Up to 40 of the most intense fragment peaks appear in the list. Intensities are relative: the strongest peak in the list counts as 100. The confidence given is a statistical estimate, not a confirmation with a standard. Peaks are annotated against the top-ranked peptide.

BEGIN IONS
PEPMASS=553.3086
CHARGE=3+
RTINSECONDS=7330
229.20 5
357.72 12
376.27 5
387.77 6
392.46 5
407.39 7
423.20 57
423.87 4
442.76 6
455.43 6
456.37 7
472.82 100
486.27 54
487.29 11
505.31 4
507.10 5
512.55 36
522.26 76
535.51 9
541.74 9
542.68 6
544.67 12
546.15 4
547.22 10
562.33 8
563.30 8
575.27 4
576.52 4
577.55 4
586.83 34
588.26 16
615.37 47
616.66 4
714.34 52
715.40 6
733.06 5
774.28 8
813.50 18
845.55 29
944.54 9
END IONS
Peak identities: 486.27: y4, 615.37: y5 +E, 714.34: y6 +V, 357.72: y6++, 813.50: y7 +V, 407.39: y7++, 442.76: y8++ +A, 535.51: y9++ +W, 588.26: b4, 774.28: b5 +W, 845.55: b6 +A, 423.20: b6++, 944.54: b7 +V, 472.82: b7++, 522.26: b8++ +V, 586.83: b9++ +E, 547.22: parent-H2O+++, 487.29: y4 isotope, 715.40: y6 isotope
Best hit: (+229.16)-SN(+0.98)GVWAVVEPTLR
Match confidence: 95%
Could also be: n/a
PTMs: a TMT 6/10/11-plex tag on the N-terminus and deamidation on N2
Share of listed intensity explained: 79%
Cleavages seen: 6 of 12
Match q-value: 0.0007
Protein match: Long-chain primary alcohol dehydrogenase AdhA (PAPYR_3614, A0ABQ8UM26)
Residues: 70-82
Measured neutral mass: 1656.904 Da
Stretches of unproven order: S1-V4, P10-R13

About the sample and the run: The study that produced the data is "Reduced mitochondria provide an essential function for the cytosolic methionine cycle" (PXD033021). The biological material was derived from Paratrimastix pyriformis. Sample details: material: cells; tmt channels: differential centrifugation subcellular fractions (LOPIT). Protease for the digest: trypsin. Fragmentation was carried out by CID, with Orbitrap Fusion as the instrument. Fragment masses are of low resolution, good to about 0.5 m/z.